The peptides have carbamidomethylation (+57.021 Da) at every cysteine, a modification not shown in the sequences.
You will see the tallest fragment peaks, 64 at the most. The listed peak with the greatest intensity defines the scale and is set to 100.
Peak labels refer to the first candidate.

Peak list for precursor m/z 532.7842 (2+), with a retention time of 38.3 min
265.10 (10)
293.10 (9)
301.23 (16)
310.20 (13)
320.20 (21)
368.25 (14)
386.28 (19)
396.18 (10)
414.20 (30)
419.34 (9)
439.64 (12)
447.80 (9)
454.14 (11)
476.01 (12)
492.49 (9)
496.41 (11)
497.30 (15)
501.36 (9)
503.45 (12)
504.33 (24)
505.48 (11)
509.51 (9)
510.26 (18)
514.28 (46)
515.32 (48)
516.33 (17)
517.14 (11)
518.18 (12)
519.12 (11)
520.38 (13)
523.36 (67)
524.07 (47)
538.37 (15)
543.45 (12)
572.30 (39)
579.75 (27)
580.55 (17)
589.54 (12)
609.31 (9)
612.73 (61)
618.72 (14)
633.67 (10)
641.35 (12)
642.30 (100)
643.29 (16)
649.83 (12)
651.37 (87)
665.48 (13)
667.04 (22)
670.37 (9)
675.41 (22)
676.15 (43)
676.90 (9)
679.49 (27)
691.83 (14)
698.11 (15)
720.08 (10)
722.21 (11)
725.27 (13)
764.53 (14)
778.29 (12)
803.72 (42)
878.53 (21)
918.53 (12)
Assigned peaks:
310.20,y2 +YK
538.37,y4 +DL
651.37,y5 +I
764.53,y6 +L
878.53,y7 +N
497.30,y8++ +D
301.23,b3 +ADN
414.20,b4 +L
642.30,b6 +ID
918.53,b8 +LY
293.10,y2-NH3
396.18,b4-H2O
510.26,b5-NH3
524.07,p-H2O++
643.29,b6 isotope
Ranked matches:
- ADNLIDLYK, probability 0.99
Elemental formula: C48H77N11O16
Calculated monoisotopic mass: 1063.5550 Da
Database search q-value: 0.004
Species: Bacillus subtilis
Peptide ends: one end was not made by the enzyme
Stretches of unproven order: none

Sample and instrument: Material from Bacillus subtilis subsp. subtilis str. 168 was analysed. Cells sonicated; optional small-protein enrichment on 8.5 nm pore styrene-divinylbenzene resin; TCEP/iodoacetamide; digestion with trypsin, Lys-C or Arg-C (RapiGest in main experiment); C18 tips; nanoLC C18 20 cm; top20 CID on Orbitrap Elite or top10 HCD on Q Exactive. The sample: strain: 168 trp+; material: cells (intracellular proteins); extract: Lys-C digest; method: LTQ Orbitrap Elite, CID. Proteins were cut into peptides with trypsin. MS/MS fragmentation: CID. Fragment m/z values are accurate only to about 0.5.